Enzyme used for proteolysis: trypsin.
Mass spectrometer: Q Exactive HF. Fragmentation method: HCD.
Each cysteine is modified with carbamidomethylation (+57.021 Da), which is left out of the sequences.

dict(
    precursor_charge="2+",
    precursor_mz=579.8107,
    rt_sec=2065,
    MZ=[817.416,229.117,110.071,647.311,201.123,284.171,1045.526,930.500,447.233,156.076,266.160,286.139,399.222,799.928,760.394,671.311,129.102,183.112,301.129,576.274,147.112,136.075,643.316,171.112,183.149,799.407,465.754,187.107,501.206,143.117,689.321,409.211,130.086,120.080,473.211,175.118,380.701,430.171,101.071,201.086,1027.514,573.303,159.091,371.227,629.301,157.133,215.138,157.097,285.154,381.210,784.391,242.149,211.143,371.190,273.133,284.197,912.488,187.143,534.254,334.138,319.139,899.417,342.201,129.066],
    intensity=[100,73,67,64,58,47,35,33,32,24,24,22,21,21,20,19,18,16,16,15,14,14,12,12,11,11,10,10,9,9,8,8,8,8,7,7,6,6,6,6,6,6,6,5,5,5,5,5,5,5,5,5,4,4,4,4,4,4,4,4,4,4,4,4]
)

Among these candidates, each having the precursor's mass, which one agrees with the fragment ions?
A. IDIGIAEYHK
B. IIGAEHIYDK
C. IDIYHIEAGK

Answer: A

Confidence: almost certain
Assigned peaks: {"147.112": "y1", "284.171": "y2", "447.233": "y3", "576.274": "y4", "647.311": "y5", "760.394": "y6", "380.701": "y6(2+)", "817.416": "y7", "409.211": "y7(2+)", "930.500": "y8", "465.754": "y8(2+)", "1045.526": "y9", "229.117": "b2", "342.201": "b3", "399.222": "b4", "129.102": "y1-H2O", "130.086": "y1-NH3", "266.160": "y2-H2O", "629.301": "y5-H2O", "799.407": "y7-H2O", "912.488": "y8-H2O", "1027.514": "y9-H2O", "381.210": "b4-H2O", "201.123": "a2", "371.227": "a4", "143.117": "int IG-CO", "171.112": "int IG", "201.086": "int AE", "242.149": "int GIA", "273.133": "int YH-CO", "284.197": "int IGI", "286.139": "int DIG", "301.129": "int YH", "371.190": "int GIAE", "430.171": "int EYH", "501.206": "int AEYH", "110.071": "imm H", "136.075": "imm Y"}